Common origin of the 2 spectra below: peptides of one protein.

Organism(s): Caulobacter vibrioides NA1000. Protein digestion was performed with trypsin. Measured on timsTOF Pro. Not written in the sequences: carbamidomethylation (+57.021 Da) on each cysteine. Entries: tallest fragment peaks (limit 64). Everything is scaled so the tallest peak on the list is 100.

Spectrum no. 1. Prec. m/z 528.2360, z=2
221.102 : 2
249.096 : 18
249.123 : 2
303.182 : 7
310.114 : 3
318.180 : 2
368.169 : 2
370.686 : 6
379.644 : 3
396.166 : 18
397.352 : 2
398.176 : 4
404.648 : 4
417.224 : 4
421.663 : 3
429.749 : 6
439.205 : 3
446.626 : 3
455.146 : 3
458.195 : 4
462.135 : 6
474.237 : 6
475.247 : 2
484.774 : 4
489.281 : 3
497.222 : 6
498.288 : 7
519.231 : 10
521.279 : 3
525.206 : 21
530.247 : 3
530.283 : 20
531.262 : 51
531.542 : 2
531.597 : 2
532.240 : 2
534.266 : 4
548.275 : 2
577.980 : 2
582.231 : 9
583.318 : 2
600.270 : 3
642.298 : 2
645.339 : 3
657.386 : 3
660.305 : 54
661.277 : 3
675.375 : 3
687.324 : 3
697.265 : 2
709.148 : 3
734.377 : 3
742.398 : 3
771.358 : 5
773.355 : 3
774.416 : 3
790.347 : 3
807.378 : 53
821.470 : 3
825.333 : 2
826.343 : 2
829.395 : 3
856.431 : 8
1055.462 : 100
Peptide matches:
* [-17.0265]-QHFEGGGGAGR [99%]
Labelled peaks: 221.102 is a2+; 249.096 is b2+; 303.182 is y3+; 368.169 is a3+; 396.166 is b3+; 417.224 is y5+; 474.237 is y6+; 519.231 is parent-H2O++; 525.206 is b4+; 531.262 is y7+; 582.231 is b5+; 642.298 is y8-H2O+; 660.305 is y8+; 790.347 is y9-NH3+; 807.378 is y9+; 1055.462 is parent+

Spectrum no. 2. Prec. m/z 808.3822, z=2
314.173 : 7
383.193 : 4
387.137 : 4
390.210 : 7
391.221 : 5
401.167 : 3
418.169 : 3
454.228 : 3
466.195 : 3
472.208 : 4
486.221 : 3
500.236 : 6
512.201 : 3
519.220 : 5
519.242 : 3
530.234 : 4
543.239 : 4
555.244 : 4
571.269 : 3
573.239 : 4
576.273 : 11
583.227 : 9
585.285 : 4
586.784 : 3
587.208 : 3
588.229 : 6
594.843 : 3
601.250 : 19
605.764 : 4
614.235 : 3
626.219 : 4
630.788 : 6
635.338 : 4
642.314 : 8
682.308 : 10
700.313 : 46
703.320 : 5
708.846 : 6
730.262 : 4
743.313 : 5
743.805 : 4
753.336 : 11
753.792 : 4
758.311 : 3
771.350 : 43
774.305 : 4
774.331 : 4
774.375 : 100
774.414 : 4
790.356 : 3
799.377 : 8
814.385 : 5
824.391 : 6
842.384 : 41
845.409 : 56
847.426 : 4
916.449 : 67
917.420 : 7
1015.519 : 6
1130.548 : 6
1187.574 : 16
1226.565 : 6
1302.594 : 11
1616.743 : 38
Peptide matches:
* AELDGDVAAPTGEQSR [99%]
Labelled peaks: 314.173 is b3+; 390.210 is y3+; 401.167 is int. LDGD; 486.221 is b5+; 519.242 is y4+; 576.273 is y5+; 583.227 is b6-H2O+; 585.285 is y12-H2O++; 601.250 is b6+; 682.308 is b7-H2O+; 700.313 is b7+; 753.336 is b8-H2O+; 771.350 is b8+; 774.375 is y7+; 799.377 is parent-H2O++; 824.391 is b9-H2O+; 842.384 is b9+; 845.409 is y8+; 916.449 is y9+; 1015.519 is y10+; 1130.548 is y11+; 1187.574 is y12+; 1226.565 is b13+; 1302.594 is y13+

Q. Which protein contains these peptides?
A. ATP phosphoribosyltransferase regulatory subunit (CCNA_03627, A0A0H3CDV1).

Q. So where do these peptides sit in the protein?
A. QHFEGGGGAGR (84-94), AELDGDVAAPTGEQSR (190-205).

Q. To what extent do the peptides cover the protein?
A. The peptides include 27 of the 386 residues of the protein (7%).